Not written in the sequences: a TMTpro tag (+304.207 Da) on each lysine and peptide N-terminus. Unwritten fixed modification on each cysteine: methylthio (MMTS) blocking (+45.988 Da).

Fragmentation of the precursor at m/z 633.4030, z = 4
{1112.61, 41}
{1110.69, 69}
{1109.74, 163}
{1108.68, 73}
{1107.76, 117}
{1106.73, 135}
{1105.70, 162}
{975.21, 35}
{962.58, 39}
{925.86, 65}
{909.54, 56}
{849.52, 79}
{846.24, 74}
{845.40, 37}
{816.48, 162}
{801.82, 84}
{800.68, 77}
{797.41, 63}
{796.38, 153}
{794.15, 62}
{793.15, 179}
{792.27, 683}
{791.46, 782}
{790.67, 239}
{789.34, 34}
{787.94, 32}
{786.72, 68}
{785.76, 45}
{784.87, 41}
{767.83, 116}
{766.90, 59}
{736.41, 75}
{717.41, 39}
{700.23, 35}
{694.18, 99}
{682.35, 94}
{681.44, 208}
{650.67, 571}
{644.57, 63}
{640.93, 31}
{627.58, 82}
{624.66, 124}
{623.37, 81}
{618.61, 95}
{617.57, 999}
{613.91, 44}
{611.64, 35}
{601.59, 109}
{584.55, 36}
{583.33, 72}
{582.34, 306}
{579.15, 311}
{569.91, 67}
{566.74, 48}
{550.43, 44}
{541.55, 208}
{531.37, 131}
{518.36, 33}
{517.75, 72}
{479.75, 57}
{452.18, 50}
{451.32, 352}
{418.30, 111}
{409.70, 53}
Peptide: GKKPLNALDVMK
Match confidence: very strong
PTMs: only the fixed ones | Molecular formula: C90[13C]28H204N20[15N]8O28S | Mass error: +0.2 ppm | Share of listed intensity explained: 41% | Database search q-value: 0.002 | Measured neutral mass: 2529.583 Da | Order taken from the database: G1-A7
Ions assigned:
{1112.61, 41} "n/a"
{1110.69, 69} "n/a"
{1109.74, 163} "n/a"
{1108.68, 73} "n/a"
{1107.76, 117} "n/a"
{1106.73, 135} "n/a"
{1105.70, 162} "n/a"
{975.21, 35} "b10++"
{962.58, 39} "n/a"
{925.86, 65} "n/a"
{909.54, 56} "y5"
{849.52, 79} "n/a"
{846.24, 74} "n/a"
{845.40, 37} "n/a"
{816.48, 162} "n/a"
{801.82, 84} "n/a"
{800.68, 77} "n/a"
{797.41, 63} "y4 iso1"
{796.38, 153} "y4"
{794.15, 62} "n/a"
{793.15, 179} "n/a"
{792.27, 683} "n/a"
{791.46, 782} "n/a"
{790.67, 239} "n/a"
{789.34, 34} "n/a"
{787.94, 32} "n/a"
{786.72, 68} "n/a"
{785.76, 45} "n/a"
{784.87, 41} "n/a"
{767.83, 116} "n/a"
{766.90, 59} "n/a"
{736.41, 75} "n/a"
{717.41, 39} "n/a"
{700.23, 35} "n/a"
{694.18, 99} "b11+++"
{682.35, 94} "y3 iso1"
{681.44, 208} "y3"
{650.67, 571} "b10+++"
{644.57, 63} "n/a"
{640.93, 31} "n/a"
{627.58, 82} "n/a"
{624.66, 124} "n/a"
{623.37, 81} "n/a"
{618.61, 95} "n/a"
{617.57, 999} "b9+++"
{613.91, 44} "n/a"
{611.64, 35} "n/a"
{601.59, 109} "n/a"
{584.55, 36} "n/a"
{583.33, 72} "y2 iso1"
{582.34, 306} "y2"
{579.15, 311} "b8+++"
{569.91, 67} "n/a"
{566.74, 48} "n/a"
{550.43, 44} "n/a"
{541.55, 208} "b7+++"
{531.37, 131} "n/a"
{518.36, 33} "n/a"
{517.75, 72} "n/a"
{479.75, 57} "n/a"
{452.18, 50} "y1 iso1"
{451.32, 352} "y1"
{418.30, 111} "n/a"
{409.70, 53} "n/a"

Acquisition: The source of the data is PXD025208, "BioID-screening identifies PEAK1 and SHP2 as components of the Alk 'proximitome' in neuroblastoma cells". Derived from Homo sapiens. The sample: strain: neuroblastoma cell line expressing inducible ALK-BirA*; material: cells; extract: streptavidin pull-down of biotinylated proteins. The digest was prepared with trypsin. Fragmentation: CID; instrument: Orbitrap Fusion Lumos. Fragment tolerance: 0.5 m/z.